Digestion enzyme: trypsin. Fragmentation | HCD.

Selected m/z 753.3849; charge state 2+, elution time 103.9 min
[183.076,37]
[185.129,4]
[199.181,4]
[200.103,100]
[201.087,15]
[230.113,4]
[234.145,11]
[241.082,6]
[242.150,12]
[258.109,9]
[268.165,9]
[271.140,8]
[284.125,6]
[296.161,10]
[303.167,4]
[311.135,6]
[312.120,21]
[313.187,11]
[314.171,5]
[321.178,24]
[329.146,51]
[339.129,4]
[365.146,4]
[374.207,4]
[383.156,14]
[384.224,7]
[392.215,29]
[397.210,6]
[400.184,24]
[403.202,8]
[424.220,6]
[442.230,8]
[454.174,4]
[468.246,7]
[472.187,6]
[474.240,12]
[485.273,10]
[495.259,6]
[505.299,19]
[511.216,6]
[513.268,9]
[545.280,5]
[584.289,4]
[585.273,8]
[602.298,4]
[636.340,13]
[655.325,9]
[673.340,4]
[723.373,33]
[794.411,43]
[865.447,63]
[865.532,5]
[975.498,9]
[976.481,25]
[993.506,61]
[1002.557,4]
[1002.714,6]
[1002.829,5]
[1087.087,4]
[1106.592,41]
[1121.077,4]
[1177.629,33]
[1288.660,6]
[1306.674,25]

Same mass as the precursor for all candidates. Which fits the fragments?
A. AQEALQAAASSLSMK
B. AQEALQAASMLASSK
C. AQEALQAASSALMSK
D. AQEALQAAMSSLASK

It's B: AQEALQAASMLASSK. Tally of matched b and y ions: 11 for A, 16 for B, 13 for C and 13 for D.

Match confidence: 0.99
Annotation:
234.145  y2
321.178  y3
392.215  y4
505.299  y5
636.340  y6
723.373  y7
794.411  y8
865.447  y9
993.506  y10
1106.592  y11
1177.629  y12
1306.674  y13
200.103  b2
329.146  b3
400.184  b4
513.268  b5
303.167  y3-H2O
374.207  y4-H2O
424.220  y9-H2O²⁺
975.498  y10-H2O
976.481  y10-NH3
545.280  y11-NH3²⁺
1288.660  y13-H2O
183.076  b2-NH3
311.135  b3-H2O
312.120  b3-NH3
383.156  b4-NH3
495.259  b5-H2O
485.273  a5
185.129  internal AL
201.087  internal EA
230.113  internal AAS
242.150  internal LQ
258.109  internal QE
271.140  internal QAA
296.161  internal EAL-H2O
313.187  internal ALQ
314.171  internal EAL
384.224  internal ALQA
403.202  internal ASML
442.230  internal QEAL